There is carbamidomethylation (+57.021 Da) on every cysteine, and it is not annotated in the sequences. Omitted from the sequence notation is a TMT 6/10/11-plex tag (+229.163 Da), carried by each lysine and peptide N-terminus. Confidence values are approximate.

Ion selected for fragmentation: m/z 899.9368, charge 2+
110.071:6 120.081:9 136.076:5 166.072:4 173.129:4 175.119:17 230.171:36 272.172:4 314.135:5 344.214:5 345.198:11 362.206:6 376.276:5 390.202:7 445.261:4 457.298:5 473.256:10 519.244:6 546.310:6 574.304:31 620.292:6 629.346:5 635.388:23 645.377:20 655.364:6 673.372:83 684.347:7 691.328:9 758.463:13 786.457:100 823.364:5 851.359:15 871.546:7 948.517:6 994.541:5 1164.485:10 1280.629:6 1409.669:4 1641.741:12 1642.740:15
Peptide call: CETACPTDFLSIR
Confidence: very high, 99%
Formula: C73[13C]4H124N19[15N]O25S2
Calculated monoisotopic mass: 1797.8592 Da
Precursor error: -0.1 ppm
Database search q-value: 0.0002
Protein match: Photosystem I iron-sulfur center (psaC, Q31QV2)
Taxon: Synechococcus elongatus
Observed mass: 1797.859 Da
Order not shown by the fragments: P6-D8, F9-I12
Peaks accounted for: 230.171 = cleaved tag; 635.388 = y5; 175.119 = y1; 851.359 = b5; 1164.485 = b8; 120.081 = Imm-F; 691.328 = b4; 390.202 = b1; 620.292 = b3; 948.517 = y8; 519.244 = b2; 362.206 = a1; 1280.629 = y11; 314.135 = PTD internal; 823.364 = a5; 1409.669 = y12

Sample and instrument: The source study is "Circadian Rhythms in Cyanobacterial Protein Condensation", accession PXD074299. The sample was sourced from Synechococcus elongatus PCC 7942 = FACHB-805. Conditions of this sample: strain: PCC 7942; time: dawn; extract: soluble supernatant fraction. Protein cleavage by trypsin. Spectra were acquired by HCD fragmentation; the instrument was Orbitrap Fusion Lumos.